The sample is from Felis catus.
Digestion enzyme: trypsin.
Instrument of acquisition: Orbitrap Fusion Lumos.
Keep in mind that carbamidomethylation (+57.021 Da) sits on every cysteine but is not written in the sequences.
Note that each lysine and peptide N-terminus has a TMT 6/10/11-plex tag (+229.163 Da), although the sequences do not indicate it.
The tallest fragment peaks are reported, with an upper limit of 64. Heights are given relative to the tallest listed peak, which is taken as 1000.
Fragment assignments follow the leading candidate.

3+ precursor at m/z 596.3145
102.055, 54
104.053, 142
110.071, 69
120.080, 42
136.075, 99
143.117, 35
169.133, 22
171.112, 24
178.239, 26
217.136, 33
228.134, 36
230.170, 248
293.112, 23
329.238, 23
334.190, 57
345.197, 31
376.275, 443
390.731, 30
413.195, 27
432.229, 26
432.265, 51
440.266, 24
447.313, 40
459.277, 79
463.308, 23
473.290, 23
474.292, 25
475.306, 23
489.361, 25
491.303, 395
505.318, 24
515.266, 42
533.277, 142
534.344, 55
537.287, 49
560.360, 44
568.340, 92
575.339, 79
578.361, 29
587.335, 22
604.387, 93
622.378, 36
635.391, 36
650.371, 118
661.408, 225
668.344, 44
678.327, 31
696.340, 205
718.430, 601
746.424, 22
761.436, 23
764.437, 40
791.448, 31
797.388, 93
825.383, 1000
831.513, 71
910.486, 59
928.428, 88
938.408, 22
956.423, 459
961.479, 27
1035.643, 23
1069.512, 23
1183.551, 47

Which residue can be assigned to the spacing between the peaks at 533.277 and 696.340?
Gap: 163.063 | Match: tyrosine (Y) | Residue mass: 163.063

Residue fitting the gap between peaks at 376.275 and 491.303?
The match is aspartate (D): gap 115.028, residue mass 115.027.

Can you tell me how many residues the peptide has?
Number of residues: 12.

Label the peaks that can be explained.
376.275 y1; 491.303 y2; 604.387 y3; 661.408 y4; 718.430 y5; 831.513 y6; 345.197 b1; 432.229 b2; 533.277 b3; 696.340 b4; 825.383 b5; 956.423 b6; 1069.512 b7; 1183.551 b9; 473.290 y2-H2O; 515.266 b3-H2O; 678.327 b4-H2O; 938.408 b6-H2O; 668.344 a4; 797.388 a5; 928.428 a6; 143.117 int(IG-CO); 171.112 int(IG); 228.134 int(IGG); 293.112 int(YE); 102.055 imm(E); 104.053 imm(M); 136.075 imm(Y); 230.170 intact tag

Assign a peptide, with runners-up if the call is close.
DSTYEMIGGLDK, probability 0.99

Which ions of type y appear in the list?
y1, y2, y3, y4, y5 and y6.